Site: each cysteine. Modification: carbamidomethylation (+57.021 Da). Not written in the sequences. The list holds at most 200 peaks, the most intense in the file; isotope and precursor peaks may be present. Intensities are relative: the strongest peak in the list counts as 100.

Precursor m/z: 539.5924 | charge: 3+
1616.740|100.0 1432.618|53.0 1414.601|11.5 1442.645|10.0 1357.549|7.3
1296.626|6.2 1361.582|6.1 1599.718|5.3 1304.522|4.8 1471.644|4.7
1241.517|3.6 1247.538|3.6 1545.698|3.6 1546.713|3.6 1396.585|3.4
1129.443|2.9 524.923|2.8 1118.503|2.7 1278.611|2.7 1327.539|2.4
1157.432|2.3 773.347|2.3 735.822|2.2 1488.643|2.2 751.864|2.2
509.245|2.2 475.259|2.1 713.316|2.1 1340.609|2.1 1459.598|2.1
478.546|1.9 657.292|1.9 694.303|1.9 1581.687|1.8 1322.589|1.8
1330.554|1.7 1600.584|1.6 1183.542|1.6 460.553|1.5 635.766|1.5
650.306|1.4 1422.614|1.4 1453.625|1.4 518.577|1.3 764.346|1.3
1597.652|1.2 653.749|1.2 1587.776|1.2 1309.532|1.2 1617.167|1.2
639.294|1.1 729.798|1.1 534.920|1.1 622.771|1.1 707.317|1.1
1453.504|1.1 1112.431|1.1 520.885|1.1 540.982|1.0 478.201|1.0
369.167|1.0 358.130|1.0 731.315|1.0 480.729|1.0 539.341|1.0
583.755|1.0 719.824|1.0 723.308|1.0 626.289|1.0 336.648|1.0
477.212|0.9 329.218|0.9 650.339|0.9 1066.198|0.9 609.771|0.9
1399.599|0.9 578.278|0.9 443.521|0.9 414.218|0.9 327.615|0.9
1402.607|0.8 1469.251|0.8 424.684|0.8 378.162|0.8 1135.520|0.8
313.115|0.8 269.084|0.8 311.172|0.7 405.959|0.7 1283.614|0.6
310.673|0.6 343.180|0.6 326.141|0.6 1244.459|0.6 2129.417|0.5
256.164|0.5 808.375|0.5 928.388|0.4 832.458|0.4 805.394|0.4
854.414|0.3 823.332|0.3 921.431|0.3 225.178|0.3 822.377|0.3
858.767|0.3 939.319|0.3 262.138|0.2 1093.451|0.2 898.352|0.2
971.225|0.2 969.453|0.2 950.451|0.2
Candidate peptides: unknown

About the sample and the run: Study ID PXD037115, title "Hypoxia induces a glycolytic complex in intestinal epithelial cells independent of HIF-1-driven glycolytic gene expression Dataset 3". In terms of species, the sample is from Homo sapiens. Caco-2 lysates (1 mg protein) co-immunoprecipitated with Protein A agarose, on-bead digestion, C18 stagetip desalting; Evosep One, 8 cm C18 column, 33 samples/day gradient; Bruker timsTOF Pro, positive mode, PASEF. The sample: strain: Caco-2; material: cells. Enzyme used for proteolysis: trypsin. Fragment m/z values are singly charged equivalents where a charge could be assigned, and as recorded otherwise.